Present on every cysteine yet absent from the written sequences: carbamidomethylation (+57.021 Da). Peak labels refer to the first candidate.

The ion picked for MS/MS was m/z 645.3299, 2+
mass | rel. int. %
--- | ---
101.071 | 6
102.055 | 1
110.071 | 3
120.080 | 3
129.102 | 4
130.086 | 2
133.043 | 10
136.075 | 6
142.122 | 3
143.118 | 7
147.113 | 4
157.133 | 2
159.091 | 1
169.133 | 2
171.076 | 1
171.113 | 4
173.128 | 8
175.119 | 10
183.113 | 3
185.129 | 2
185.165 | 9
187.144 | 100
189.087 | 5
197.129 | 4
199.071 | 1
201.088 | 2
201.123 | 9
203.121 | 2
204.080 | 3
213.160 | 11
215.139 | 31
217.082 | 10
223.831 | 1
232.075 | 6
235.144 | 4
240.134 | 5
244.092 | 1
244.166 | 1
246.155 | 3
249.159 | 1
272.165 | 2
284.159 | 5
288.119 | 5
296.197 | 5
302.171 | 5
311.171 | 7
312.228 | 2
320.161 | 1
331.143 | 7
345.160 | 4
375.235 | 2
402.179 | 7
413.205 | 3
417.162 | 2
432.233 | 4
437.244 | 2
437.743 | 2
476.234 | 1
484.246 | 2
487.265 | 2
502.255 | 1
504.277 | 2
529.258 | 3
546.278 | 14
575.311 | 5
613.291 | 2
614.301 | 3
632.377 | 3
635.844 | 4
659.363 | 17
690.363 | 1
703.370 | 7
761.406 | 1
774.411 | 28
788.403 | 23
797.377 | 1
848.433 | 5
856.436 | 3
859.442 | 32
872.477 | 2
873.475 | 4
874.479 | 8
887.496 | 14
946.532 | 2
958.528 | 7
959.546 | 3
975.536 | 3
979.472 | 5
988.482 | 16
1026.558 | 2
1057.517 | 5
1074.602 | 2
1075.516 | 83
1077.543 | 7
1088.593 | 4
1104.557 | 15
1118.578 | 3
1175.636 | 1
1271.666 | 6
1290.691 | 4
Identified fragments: y1 175.119, y2 246.155, y3 432.233, y4 546.278, y5 659.363, y6 788.403, y7 859.442, y8 988.482, y9 1075.516, b2 215.139, b3 302.171, b5 502.255, y4-NH3 529.258, y9-H2O 1057.517, b2-H2O 197.129, b3-H2O 284.159, b4-H2O 413.205, b5-H2O 484.246, a2 187.144, int LS-CO 173.128, int LS-H2O 183.113, int SE-CO 189.087, int SE-H2O 199.071, int EA 201.088, int LS 201.123, int SE 217.082, int SEA 288.119, int SEAE 417.162, E immonium 102.055, W immonium 159.091
Shortlist:
- TLSEAEINWAR: high, 99%
Modifications: none
Formula: C56H88N16O19
Precursor error: +3.2 ppm
Intensity explained: 57%
Bonds covered: 9 of 10
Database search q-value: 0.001
Observed mass: 1288.645 Da
Residues the ladder does not order: T1-L2

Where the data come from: Species of origin: Arabidopsis thaliana. The sample: strain: Col-0; material: root; treatment: biotin 150 µM, 1 h; extract: streptavidin pull-down of biotinylated proteins. Peptides were generated by digestion with trypsin. The peptides were measured on Q Exactive HF. These are deconvoluted peaks, so an ion of higher charge, the precursor included, can appear at its 1+ m/z.